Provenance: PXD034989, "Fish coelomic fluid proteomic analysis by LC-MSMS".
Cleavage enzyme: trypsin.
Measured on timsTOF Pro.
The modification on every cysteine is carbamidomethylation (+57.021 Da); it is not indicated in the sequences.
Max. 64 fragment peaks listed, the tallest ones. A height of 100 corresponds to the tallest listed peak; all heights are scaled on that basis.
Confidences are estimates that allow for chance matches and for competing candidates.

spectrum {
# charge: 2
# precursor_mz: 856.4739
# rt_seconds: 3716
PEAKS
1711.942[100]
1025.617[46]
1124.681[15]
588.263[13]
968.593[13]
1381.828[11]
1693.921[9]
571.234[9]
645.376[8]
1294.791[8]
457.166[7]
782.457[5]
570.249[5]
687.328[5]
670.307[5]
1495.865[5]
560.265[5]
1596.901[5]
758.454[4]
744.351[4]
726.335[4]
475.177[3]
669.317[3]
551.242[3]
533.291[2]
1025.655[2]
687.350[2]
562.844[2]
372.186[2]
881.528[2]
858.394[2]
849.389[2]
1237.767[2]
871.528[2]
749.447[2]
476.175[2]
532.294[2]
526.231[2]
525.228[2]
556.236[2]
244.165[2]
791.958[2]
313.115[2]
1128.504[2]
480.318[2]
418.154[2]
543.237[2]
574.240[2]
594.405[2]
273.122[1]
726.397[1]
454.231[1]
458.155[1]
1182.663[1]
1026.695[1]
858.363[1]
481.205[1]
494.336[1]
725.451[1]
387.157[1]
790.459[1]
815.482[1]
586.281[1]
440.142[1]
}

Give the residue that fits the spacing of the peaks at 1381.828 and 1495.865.
The gap comes to 114.037. The residue that fits is asparagine (N), residue mass 114.043.

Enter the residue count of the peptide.
Residues: 16.

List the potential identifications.
DTNSGLVGPLLICKPK - secure, 99%

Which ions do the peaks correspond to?
244.165 [y2], 313.115 [b3-18], 372.186 [internal NSGL], 418.154 [b4], 457.166 [b5-18], 458.155 [b5-17], 475.177 [b5], 532.294 [y4], 560.265 [a6], 562.844 [y10^2], 570.249 [b6-18], 571.234 [b6-17], 588.263 [b6], 645.376 [y5], 669.317 [b7-18], 670.307 [b7-17], 687.328 [b7], 726.335 [b8-18], 744.351 [b8], 758.454 [y6], 968.593 [y8], 1025.617 [y9], 1124.681 [y10], 1237.767 [y11], 1294.791 [y12], 1381.828 [y13], 1495.865 [y14], 1596.901 [y15], 1711.942 [prec]

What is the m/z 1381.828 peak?
The signal at m/z 1381.828 is annotated y13: the last 13 residues (SGLVGPLLICKPK), charge 1+.